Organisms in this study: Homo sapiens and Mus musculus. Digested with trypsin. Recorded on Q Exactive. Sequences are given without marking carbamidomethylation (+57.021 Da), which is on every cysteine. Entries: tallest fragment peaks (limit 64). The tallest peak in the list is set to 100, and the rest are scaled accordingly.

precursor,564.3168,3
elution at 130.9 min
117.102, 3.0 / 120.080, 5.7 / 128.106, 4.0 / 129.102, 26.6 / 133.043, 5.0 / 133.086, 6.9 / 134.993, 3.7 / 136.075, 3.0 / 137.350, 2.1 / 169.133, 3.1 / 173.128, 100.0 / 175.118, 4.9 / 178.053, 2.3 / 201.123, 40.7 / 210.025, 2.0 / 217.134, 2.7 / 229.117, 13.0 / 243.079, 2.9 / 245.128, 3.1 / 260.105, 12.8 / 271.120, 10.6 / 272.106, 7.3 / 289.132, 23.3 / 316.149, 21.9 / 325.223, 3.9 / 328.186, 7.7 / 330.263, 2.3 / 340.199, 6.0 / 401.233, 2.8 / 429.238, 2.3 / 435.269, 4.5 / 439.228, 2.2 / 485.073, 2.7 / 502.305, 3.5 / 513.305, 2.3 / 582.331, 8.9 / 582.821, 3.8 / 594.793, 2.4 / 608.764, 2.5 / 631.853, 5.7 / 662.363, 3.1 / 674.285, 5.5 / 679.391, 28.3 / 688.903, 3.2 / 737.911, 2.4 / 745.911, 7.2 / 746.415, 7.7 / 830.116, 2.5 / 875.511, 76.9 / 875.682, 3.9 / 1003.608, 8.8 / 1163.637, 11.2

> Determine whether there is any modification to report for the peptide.
None to report.

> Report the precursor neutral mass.
Result 1689.929 Da; calc: (m/z − 1.00728) × 3.

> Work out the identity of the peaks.
175.12 [y1], 435.27 [y3], 679.39 [y5], 340.20 [y5²⁺], 875.51 [y7], 1003.61 [y8], 502.31 [y8²⁺], 1163.64 [y9], 631.85 [y10²⁺], 745.91 [y12²⁺], 201.12 [b2], 316.15 [b3], 429.24 [b4], 662.36 [y5-NH3], 173.13 [a2], 217.13 [internal-PF-CO], 229.12 [internal-LD], 245.13 [internal-PF], 260.11 [internal-VC], 289.13 [internal-CK], 325.22 [internal-KPV], 328.19 [internal-DIV], 120.08 [immonium F], 133.04 [immonium C(cam)], 746.42 [y12²⁺ M+1]

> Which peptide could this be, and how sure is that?
SLDIVCKPVPFFLR [0.99]

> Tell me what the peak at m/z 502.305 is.
The peak at m/z 502.305 is y8²⁺: the last 8 residues (KPVPFFLR), charge 2+.